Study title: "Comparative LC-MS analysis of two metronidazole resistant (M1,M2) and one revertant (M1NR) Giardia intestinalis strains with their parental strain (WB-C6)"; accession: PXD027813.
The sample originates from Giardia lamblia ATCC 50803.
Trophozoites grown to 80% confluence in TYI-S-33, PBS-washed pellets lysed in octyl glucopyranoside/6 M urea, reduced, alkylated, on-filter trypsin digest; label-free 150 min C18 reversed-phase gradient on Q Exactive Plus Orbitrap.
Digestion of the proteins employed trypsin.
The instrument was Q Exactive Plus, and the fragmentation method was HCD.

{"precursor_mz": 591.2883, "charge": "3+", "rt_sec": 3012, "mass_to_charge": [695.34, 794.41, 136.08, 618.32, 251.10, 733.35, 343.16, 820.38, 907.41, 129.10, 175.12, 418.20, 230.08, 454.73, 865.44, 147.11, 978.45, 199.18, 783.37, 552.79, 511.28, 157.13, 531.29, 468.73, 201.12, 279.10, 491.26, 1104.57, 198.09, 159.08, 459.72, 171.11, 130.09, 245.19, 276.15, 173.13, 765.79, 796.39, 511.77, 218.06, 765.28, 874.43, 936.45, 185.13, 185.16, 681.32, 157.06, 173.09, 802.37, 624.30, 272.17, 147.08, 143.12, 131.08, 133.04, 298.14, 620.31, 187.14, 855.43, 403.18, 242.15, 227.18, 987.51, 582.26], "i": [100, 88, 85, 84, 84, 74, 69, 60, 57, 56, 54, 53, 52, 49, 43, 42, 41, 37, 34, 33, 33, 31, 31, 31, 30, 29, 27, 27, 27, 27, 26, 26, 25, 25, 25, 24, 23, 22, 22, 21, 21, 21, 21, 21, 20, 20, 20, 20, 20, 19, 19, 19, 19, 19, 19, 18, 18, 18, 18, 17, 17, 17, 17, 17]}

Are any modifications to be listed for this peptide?
Modifications to report: none.

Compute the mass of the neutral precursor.
With 1.00728 as the proton mass, (m/z − 1.00728) × 3 = 1770.843 Da.

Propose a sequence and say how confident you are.
LPGPSGDAVASSDSINER
Estimated confidence: 99%

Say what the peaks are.
y1 175.12
y3 418.20
y4 531.29
y5 618.32
y6 733.35
y7 820.38
y8 907.41
y9 978.45
b7 624.30
b8 695.34
b9 794.41
b10 865.44
y7-18 802.37
b6-18 491.26
int AVA 242.15
int GDAV 343.16

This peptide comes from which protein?
Uncharacterized protein (GL50803_0016935, A8B2K1, Giardia intestinalis), residues 516 to 533.

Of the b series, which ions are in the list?
b7, b8, b9 and b10.

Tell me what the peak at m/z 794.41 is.
The peak at m/z 794.41 comes from b9, that is, the first 9 residues (LPGPSGDAV), charge 1+.

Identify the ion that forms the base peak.
The peak at m/z 695.34 is the ion b8, which here means the first 8 residues (LPGPSGDA), charge 1+.